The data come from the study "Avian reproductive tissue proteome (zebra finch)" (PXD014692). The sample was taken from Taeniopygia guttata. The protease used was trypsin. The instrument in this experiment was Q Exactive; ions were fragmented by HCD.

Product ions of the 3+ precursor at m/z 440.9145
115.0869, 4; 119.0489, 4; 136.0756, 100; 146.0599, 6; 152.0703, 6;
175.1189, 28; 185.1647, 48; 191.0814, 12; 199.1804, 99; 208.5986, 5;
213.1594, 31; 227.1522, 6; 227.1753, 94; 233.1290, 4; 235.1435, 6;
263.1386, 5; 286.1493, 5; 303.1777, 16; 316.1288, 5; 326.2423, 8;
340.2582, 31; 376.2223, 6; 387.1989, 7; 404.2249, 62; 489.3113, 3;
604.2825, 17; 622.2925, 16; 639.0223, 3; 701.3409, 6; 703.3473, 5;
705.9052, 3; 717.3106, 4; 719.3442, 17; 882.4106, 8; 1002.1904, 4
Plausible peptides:
#1 LLIVYPW[Dioxidation]TQR | 90%
Modified residues: dioxidation on W7 | Molecular formula: C63H97N15O16 | Theoretical neutral mass: 1319.7238 Da | Mass error: -1.6 ppm | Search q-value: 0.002 | Neutral mass: 1319.722 Da
Assigned peaks: {"imm Y": 136.0756, "a(2)": 199.1804, "b(2)": 227.1753, "y(3)": 404.2249, "int. IV-CO": 185.1647, "int. IV": 213.1594, "b(3)": 340.2582, "y(1)": 175.1189, "y(5)": 719.3442, "y(4)-H2O": 604.2825, "y(2)": 303.1777, "y(4)": 622.2925, "y(6)": 882.4106, "int. LIV": 326.2423, "y(3)-NH3": 387.1989, "int. VY-CO": 235.1435, "int. IVY": 376.2223, "y(5)-H2O": 701.3409, "int. PW[Dioxidation]": 316.1288, "y(2)-NH3": 286.1493, "int. VY": 263.1386}